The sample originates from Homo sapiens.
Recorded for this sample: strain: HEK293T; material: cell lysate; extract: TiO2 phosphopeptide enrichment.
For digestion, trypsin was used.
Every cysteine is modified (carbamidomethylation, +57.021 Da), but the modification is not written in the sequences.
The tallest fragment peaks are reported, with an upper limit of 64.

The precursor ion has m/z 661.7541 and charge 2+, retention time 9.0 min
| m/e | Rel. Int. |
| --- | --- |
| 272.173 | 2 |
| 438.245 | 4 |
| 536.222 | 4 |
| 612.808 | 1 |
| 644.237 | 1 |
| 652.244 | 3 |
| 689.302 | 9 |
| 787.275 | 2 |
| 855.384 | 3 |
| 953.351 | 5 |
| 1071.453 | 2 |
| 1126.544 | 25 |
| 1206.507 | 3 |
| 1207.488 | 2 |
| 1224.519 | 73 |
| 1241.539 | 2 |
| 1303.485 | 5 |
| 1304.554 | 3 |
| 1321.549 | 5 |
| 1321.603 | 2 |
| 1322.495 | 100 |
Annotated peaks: {"1322.495": "precursor", "689.302": "b6-98", "953.351": "b8-98", "536.222": "y4", "438.245": "y4-98", "272.173": "y2", "787.275": "b6"}
Interpretation: YRNEGS(+79.97)PS(+79.97)PR - possible, 60%
Observed mass: 1321.494 Da